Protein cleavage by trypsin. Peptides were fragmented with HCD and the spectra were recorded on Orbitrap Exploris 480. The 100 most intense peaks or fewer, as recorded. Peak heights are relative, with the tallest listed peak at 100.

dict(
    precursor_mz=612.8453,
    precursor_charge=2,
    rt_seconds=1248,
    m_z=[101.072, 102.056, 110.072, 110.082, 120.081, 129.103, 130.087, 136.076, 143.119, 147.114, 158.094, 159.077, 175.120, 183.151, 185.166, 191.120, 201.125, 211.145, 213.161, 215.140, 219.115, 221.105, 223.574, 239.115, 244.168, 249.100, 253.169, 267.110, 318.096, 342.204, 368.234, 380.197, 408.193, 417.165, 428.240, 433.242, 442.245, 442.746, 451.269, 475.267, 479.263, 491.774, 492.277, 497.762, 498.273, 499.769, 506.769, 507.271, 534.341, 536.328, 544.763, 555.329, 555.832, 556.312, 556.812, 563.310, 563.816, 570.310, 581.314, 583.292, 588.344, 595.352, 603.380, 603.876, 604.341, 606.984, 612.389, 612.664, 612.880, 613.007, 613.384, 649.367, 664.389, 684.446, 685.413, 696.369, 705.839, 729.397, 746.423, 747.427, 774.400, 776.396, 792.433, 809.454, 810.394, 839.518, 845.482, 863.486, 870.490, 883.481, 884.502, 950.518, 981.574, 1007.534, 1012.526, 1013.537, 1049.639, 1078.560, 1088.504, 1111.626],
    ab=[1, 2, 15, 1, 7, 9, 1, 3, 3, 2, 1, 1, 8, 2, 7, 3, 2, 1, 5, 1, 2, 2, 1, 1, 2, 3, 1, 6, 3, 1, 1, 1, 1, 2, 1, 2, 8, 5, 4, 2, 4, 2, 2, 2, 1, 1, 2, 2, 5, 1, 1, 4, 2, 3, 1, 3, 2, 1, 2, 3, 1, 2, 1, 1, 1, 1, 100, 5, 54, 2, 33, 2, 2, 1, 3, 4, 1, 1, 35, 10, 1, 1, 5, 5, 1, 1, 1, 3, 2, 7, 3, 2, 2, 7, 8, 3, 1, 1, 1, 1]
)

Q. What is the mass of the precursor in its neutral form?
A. Take the m/z, subtract 1.00728, multiply what remains by 2, and you get 1223.676 Da.

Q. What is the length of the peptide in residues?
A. It has 10 residues.

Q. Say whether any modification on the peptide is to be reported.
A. No, there is none to report.

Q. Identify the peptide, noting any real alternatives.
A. VIEHPDVFLR
Conf.: almost certain, 99%

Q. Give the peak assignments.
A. 102.056 is imm E, 110.072 is imm H, 120.081 is imm F, 158.094 is y1-NH3, 175.120 is y1, 185.166 is a2, 213.161 is b2, 239.115 is int(EH-CO), 249.100 is int(EH-H2O), 267.110 is int(EH), 342.204 is b3, 380.197 is int(IEH), 433.242 is y7-H2O²⁺, 442.245 is y7²⁺, 442.746 is y7²⁺+i, 451.269 is a4, 479.263 is b4, 497.762 is y8-H2O²⁺, 506.769 is y8²⁺, 507.271 is y8²⁺+i, 534.341 is y4, 563.310 is y9²⁺, 563.816 is y9²⁺+i, 649.367 is y5, 729.397 is y6-NH3, 746.423 is y6, 747.427 is y6+i, 883.481 is y7, 1012.526 is y8, 1013.537 is y8+i
Looks chimeric with: SDDVILTSGYR (2+, m/z 613.31): 318.096 is b3, 417.165 is b4, 696.369 is y6, 809.454 is y7